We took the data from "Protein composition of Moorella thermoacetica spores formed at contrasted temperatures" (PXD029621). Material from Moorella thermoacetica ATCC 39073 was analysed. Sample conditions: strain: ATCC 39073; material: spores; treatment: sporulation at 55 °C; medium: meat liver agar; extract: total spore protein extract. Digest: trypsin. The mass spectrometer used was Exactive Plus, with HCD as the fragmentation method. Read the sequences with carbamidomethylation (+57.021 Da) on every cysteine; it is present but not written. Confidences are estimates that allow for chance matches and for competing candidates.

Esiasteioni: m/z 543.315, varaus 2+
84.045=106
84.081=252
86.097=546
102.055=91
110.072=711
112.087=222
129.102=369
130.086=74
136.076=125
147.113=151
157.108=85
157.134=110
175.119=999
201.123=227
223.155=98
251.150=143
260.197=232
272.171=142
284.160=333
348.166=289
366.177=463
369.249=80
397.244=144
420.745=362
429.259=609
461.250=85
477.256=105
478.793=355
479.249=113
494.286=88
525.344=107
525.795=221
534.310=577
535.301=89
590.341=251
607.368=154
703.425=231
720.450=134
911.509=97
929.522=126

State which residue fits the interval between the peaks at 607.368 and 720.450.
Difference 113.082, in line with leucine or isoleucine (L/I) (residue mass 113.084).

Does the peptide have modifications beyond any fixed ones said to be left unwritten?
No.

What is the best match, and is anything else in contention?
EVHLIYRR
Estimated confidence: 0.99

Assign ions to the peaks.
{"175.119": "y1", "494.286": "y3", "607.368": "y4", "720.450": "y5", "429.259": "y6^2", "478.793": "y7^2", "366.177": "b3", "911.509": "b7", "157.108": "y1-H2O", "477.256": "y3-NH3", "590.341": "y4-NH3", "703.425": "y5-NH3", "420.745": "y6-NH3^2", "348.166": "b3-H2O", "461.250": "b4-H2O", "102.055": "a1", "201.123": "a2", "534.310": "parent-H2O^2", "223.155": "int HL-CO", "251.150": "int HL", "84.045": "Imm-E-H2O", "86.097": "Imm-L/I", "110.072": "Imm-H", "112.087": "Imm-R-NH3", "136.076": "Imm-Y"}